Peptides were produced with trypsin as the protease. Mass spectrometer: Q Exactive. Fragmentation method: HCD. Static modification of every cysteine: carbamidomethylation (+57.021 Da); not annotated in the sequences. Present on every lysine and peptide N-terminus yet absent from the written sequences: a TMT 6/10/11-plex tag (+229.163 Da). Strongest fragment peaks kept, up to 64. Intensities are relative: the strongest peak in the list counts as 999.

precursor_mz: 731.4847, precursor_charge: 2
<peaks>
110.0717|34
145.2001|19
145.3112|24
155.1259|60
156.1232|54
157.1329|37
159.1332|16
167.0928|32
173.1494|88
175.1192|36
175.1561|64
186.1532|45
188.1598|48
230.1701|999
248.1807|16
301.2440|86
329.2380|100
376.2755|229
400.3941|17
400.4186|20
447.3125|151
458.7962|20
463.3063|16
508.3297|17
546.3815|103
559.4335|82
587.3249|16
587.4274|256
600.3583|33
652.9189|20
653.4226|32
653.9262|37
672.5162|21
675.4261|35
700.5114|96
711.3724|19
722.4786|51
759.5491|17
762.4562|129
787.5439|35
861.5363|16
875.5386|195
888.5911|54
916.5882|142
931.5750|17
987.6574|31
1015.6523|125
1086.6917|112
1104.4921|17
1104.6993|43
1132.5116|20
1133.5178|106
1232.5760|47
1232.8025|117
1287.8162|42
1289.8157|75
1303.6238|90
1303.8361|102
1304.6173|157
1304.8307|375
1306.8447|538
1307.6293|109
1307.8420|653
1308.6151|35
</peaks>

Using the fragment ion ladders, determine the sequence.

The neutral mass of the precursor (m/z 731.4847, 2+) is 1460.955 Da.

Take water plus a proton (19.018) as the start and read the y series from the C-terminus:
y1 376.2755: +357.2577 = K(+229.16)
y2 447.3125: +71.0370 = A
y3 546.3815: +99.0690 = V
y4 675.4261: +129.0446 = E
y5 762.4562: +87.0301 = S
y6 875.5386: +113.0824 = L/I
The gap from the last y ion to the whole peptide (MH+) is 586.42, which corresponds to K(+229.16) with the terminal +229.16

b ladder, starting at 1.007 for a proton, read from the N-terminus:
b1 587.4274: +586.4201 = K(+229.16) with the terminal +229.16
b2 700.5114: +113.0840 = L/I
b3 787.5439: +87.0325 = S
b4 916.5882: +129.0443 = E
b5 1015.6523: +99.0641 = V
b6 1086.6917: +71.0394 = A
Gap between the last b ion and the whole peptide (MH+, less water): 357.26 = K(+229.16)

Peptide match KLSEVAK; calc. mass 1460.953 Da. Note that the steps do not separate L from I.

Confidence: 0.99
Labelled peaks: y1 +K at 376.2755, y2 +A at 447.3125, y3 +V at 546.3815, y4 +E at 675.4261, y5 +S at 762.4562, y6 +L at 875.5386, b1 +K at 587.4274, b2 +L at 700.5114, b3 +S at 787.5439, b4 +E at 916.5882, b4++ at 458.7962, b5 +V at 1015.6523, b5++ at 508.3297, b6 +A at 1086.6917, a1 at 559.4335, a2 at 672.5162, a3 at 759.5491, a4 at 888.5911, a5 at 987.6574, parent-H2O++ at 722.4786, intact tag at 230.1701